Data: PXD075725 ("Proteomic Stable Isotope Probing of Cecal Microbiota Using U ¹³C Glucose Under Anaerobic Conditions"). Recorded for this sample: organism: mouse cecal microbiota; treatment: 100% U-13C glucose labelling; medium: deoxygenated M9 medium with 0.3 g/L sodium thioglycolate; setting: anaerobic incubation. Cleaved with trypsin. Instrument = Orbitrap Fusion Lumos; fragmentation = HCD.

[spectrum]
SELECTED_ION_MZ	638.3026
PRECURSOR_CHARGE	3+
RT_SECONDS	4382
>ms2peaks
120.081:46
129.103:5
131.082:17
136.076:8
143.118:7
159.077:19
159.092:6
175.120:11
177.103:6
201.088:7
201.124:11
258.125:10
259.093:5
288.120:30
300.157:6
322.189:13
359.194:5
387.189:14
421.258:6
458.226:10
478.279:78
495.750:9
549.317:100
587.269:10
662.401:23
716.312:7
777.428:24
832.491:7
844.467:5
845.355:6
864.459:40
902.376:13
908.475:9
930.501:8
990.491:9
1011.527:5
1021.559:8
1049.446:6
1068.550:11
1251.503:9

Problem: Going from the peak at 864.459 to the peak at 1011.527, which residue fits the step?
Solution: Taking the difference yields 147.068, in agreement with phenylalanine (F), residue mass 147.068.

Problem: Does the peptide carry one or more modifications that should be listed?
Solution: No, nothing to report.

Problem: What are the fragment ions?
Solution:
m/z 549.317: y5
m/z 478.279: y4
m/z 120.081: imm(F)
m/z 864.459: y8
m/z 288.120: b3
m/z 777.428: y7
m/z 662.401: y6
m/z 159.077: b2
m/z 131.082: a2
m/z 387.189: b4
m/z 322.189: y2
m/z 902.376: b9
m/z 175.120: y1
m/z 1068.550: y10
m/z 458.226: b5
m/z 587.269: b6
m/z 1251.503: b12
m/z 201.088: AE internal
m/z 716.312: b7
m/z 1049.446: b10
m/z 421.258: y3
m/z 845.355: b8
m/z 300.157: AEV internal
m/z 1011.527: y9
m/z 359.194: a4
m/z 259.093: EE internal

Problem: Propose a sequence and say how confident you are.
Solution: SAEVAEEEGFSDIAGVFR (almost certain, 99%)

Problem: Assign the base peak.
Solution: At m/z 549.317 the ion is y5, which denotes the last 5 residues (AGVFR), charge 1+.

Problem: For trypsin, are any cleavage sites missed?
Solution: Zero missed sites.

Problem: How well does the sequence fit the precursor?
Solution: The expected m/z is 638.3023, making the error +0.5 ppm.